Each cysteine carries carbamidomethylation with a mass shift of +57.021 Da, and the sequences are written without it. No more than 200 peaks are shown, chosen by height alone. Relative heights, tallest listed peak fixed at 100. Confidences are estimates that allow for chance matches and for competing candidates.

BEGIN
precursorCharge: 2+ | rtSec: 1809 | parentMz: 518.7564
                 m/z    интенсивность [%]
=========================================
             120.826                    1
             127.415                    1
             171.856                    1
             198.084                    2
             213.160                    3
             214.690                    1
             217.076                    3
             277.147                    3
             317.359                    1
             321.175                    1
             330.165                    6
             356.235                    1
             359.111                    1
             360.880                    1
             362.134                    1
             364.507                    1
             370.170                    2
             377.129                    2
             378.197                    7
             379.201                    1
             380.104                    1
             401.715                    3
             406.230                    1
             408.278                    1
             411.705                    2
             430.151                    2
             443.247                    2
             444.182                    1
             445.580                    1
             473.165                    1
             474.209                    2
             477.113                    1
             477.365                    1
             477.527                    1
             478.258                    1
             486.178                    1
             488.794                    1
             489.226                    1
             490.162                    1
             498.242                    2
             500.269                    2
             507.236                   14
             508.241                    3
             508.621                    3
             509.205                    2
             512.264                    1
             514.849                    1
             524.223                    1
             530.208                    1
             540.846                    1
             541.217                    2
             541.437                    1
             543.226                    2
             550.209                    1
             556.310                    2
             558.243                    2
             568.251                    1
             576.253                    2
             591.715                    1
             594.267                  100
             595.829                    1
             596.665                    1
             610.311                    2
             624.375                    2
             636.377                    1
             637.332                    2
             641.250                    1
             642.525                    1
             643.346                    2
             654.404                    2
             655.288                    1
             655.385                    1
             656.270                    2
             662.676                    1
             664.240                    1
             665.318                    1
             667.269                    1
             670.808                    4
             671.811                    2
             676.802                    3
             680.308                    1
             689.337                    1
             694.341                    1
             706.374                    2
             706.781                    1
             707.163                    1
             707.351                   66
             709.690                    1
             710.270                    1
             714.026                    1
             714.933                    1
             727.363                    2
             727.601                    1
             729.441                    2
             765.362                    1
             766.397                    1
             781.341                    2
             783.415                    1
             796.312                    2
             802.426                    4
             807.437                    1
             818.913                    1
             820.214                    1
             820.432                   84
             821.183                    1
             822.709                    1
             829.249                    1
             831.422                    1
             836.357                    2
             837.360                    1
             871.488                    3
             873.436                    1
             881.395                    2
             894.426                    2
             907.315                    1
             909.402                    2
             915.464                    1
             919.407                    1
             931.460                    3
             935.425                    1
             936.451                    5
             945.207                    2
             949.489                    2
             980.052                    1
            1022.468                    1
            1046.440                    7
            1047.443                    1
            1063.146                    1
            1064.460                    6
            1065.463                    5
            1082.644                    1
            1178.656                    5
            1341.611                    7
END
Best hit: SELISEGSSK (confidence 99%)
PTMs: none | Monoisotopic mass: 1035.5084 Da | Precursor mass error: -9.8 ppm | Bonds covered: 7 of 9 | Neutral mass: 1035.498 Da
Fragment matches:
m/z 321.175: y3
m/z 378.197: y4
m/z 507.236: y5
m/z 594.267: y6
m/z 707.351: y7
m/z 820.432: y8
m/z 949.489: y9
m/z 330.165: b3
m/z 443.247: b4
m/z 489.226: y5-H2O
m/z 576.253: y6-H2O
m/z 689.337: y7-H2O
m/z 802.426: y8-H2O
m/z 401.715: y8-H2O(2+)
m/z 931.460: y9-H2O
m/z 512.264: b5-H2O
m/z 379.201: y4 iso1
m/z 508.241: y5 iso1

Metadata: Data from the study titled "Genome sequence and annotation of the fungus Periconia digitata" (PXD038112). The sample comes from Periconia digitata. Protease for the digest: trypsin. MS instrument: timsTOF Pro.